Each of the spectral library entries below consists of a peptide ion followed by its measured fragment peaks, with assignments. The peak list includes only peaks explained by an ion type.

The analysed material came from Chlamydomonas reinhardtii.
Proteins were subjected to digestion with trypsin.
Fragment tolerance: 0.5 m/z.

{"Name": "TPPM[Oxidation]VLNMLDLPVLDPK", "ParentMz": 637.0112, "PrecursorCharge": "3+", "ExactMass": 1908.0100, "peaks": {"244.18": [16.1, "y(2)"],"334.75": [12.0, "y(6)²⁺"],"359.18": [7.7, "y(3)"],"391.33": [4.5, "y(7)²⁺"],"425.29": [14.8, "b(4)-H2O"],"426.34": [3.7, "b(4)-H2O+i"],"450.82": [15.3, "b(8)²⁺"],"472.29": [3.3, "y(4)"],"505.57": [6.5, "y(9)²⁺"],"507.45": [22.1, "b(9)²⁺"],"542.33": [6.2, "b(5)"],"565.00": [24.3, "b(10)²⁺"],"571.47": [6.0, "y(5)"],"619.05": [22.6, "y(11)-H2O²⁺"],"621.56": [33.3, "b(11)²⁺"],"627.97": [3.9, "y(11)²⁺"],"655.40": [13.7, "b(6)"],"656.44": [4.8, "b(6)+i"],"668.49": [100.0, "y(6)"],"669.45": [30.7, "y(6)+i"],"719.59": [12.8, "b(13)²⁺"],"769.46": [20.1, "b(7)"],"770.41": [7.3, "b(7)+i"],"776.18": [13.8, "b(14)²⁺"],"781.53": [12.8, "y(7)"],"782.57": [3.9, "y(7)+i"],"833.56": [3.3, "b(15)²⁺"],"883.47": [3.8, "b(8)-NH3"],"896.57": [50.0, "y(8)"],"897.57": [22.4, "y(8)+i"],"900.50": [32.6, "b(8)"],"901.49": [12.3, "b(8)+i"],"1009.66": [5.6, "y(9)"],"1013.63": [3.4, "b(9)"],"1128.62": [36.1, "b(10)"],"1129.62": [18.0, "b(10)+i"],"1241.69": [15.0, "b(11)"],"1242.68": [8.8, "b(11)+i"]}}
Probability: 99%

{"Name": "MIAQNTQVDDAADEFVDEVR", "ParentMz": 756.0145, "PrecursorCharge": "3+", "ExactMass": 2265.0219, "peaks": {"274.24": [16.0, "y(2)"],"403.33": [20.7, "y(3)"],"518.32": [94.3, "y(4)"],"519.27": [19.6, "y(4)+i"],"558.62": [28.8, "b(10)²⁺"],"594.52": [62.5, "b(11)²⁺"],"617.37": [85.1, "y(5)"],"618.42": [21.9, "y(5)+i"],"630.03": [46.2, "b(12)²⁺"],"659.34": [12.2, "b(6)"],"687.53": [17.9, "b(13)²⁺"],"740.49": [12.1, "y(13)²⁺"],"742.90": [10.3, "b(14)-H2O²⁺"],"746.46": [89.6, "y(6)-H2O"],"764.51": [59.0, "y(6)"],"765.45": [24.7, "y(6)+i"],"770.46": [11.0, "b(7)-NH3"],"787.50": [26.7, "b(7)"],"816.58": [14.7, "b(15)-H2O²⁺"],"825.66": [79.6, "b(15)²⁺"],"869.53": [12.2, "b(8)-NH3"],"874.92": [49.8, "b(16)²⁺"],"886.52": [32.4, "b(8)"],"887.48": [12.6, "b(8)+i"],"893.48": [25.4, "y(7)"],"932.67": [10.5, "b(17)²⁺"],"990.52": [14.3, "y(8)-H2O"],"997.21": [37.4, "b(18)²⁺"],"1001.59": [11.3, "b(9)"],"1008.57": [53.6, "y(8)"],"1009.54": [21.1, "y(8)+i"],"1046.78": [100.0, "b(19)²⁺"],"1079.59": [23.5, "y(9)"],"1080.62": [10.1, "y(9)+i"],"1116.59": [16.8, "b(10)"],"1187.66": [21.9, "b(11)"],"1188.59": [12.4, "b(11)+i"],"1258.64": [20.2, "b(12)"],"1259.64": [11.6, "b(12)+i"],"1502.78": [12.8, "b(14)"]}}
Probability: 99%